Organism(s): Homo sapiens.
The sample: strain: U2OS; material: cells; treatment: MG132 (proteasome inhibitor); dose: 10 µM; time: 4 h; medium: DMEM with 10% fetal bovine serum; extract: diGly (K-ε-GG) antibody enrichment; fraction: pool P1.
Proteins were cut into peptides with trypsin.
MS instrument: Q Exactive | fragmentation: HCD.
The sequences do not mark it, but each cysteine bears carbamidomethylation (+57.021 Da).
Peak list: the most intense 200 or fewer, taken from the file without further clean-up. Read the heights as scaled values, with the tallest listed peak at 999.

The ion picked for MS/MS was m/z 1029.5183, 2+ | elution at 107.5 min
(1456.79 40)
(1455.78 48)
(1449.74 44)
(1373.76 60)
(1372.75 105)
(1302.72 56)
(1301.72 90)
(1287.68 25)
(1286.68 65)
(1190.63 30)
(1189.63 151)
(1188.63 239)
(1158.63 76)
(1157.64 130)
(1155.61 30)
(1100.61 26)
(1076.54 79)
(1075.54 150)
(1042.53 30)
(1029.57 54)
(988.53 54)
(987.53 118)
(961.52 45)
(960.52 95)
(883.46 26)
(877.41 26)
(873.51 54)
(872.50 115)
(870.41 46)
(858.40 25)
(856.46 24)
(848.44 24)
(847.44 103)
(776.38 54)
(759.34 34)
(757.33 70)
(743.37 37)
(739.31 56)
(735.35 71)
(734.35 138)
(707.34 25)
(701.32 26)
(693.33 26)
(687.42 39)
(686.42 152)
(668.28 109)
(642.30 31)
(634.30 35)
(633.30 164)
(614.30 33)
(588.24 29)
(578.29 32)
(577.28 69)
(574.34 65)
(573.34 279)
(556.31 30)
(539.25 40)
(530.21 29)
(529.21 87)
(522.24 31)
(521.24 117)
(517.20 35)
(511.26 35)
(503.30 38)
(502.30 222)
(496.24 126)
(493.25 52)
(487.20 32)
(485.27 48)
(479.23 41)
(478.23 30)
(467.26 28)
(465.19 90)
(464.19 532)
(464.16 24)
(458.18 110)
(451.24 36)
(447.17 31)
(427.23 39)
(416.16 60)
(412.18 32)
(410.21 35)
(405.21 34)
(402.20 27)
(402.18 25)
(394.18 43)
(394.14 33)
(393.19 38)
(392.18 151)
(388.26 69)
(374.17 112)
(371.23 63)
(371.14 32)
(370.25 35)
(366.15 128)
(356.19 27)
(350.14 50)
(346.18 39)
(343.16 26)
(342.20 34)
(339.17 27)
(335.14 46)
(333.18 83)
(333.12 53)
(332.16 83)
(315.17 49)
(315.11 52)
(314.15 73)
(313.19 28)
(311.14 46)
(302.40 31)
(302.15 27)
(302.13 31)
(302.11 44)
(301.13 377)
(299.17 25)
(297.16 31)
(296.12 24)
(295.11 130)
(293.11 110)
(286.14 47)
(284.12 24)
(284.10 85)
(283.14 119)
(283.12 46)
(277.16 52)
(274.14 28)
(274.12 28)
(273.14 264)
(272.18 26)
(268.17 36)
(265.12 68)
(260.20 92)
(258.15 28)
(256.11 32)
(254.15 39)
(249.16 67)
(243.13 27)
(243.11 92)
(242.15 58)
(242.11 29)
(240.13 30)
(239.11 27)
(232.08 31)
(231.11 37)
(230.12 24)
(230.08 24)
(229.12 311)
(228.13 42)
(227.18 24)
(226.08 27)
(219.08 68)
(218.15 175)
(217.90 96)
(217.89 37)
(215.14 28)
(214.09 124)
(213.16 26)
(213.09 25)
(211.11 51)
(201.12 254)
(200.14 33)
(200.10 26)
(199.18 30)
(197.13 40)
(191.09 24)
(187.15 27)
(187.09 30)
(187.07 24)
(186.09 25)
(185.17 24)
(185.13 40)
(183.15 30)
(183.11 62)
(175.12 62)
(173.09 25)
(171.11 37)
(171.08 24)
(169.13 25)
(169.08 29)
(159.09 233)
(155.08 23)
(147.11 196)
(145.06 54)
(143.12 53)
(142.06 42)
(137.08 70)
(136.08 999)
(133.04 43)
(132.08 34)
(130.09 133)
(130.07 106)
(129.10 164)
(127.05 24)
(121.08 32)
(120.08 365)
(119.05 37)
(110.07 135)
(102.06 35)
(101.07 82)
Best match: EVYFM[Oxidation]AIIDILTHYDAK [99%]
Modifications: oxidation on M5
Formula: C96H144N20O28S
Calculated mass: 2057.0180 Da
Explained intensity: 55%
Backbone bonds with an ion: 15 of 16
Taxon: Homo sapiens
Residues whose order the peaks leave open: E1-V2
Identified fragments:
102.06	a_1
110.07	immonium H
120.08	immonium F
121.08	immonium F iso1
129.10	y_1-H2O
130.09	y_1-NH3
136.08	immonium Y
137.08	immonium Y iso1
147.11	y_1
185.13	int. AI
187.07	int. DA
187.15	int. LT-CO
191.09	int. M[Oxidation]A-CO
197.13	int. LT-H2O
199.18	int. II-CO
200.14	y_2-H2O
201.12	a_2
211.11	b_2-H2O
215.14	int. LT
218.15	y_2
219.08	int. M[Oxidation]A
227.18	int. II
229.12	b_2
230.12	b_2 iso1
239.11	int. TH
273.14	int. HY-CO
274.14	int. HY-CO iso1
283.14	int. YF-CO
295.11	int. FM[Oxidation]
296.12	int. FM[Oxidation] iso1
301.13	int. HY
302.13	int. HY iso1
311.14	int. YF
315.17	y_3-H2O
332.16	int. M[Oxidation]AI
333.18	y_3
342.20	int. IID
350.14	int. YDA
366.15	int. FM[Oxidation]A
374.17	b_3-H2O
392.18	b_3
393.19	b_3 iso1
402.18	int. THY
410.21	int. VYF
416.16	int. HYD
458.18	int. YFM[Oxidation]
478.23	y_4-H2O
479.23	int. FM[Oxidation]AI
487.20	int. HYDA
496.24	y_4
511.26	a_4
517.20	int. THYD
521.24	b_4-H2O
522.24	b_4-H2O iso1
529.21	int. YFM[Oxidation]A
530.21	int. YFM[Oxidation]A iso1
539.25	b_4
633.30	y_5
634.30	y_5 iso1
668.28	b_5-H2O
693.33	b_6-CH4SO
734.35	y_6
735.35	y_6 iso1
739.31	b_6-H2O
757.33	b_6
847.44	y_7
848.44	y_7 iso1
870.41	b_7
960.52	y_8
961.52	y_8 iso1
1075.54	y_9
1076.54	y_9 iso1
1188.63	y_10
1189.63	y_10 iso1
1190.63	y_10 iso2
1301.72	y_11
1302.72	y_11 iso1
1372.75	y_12
1373.76	y_12 iso1
1455.78	y_13-CH4SO
1456.79	y_13-CH4SO iso1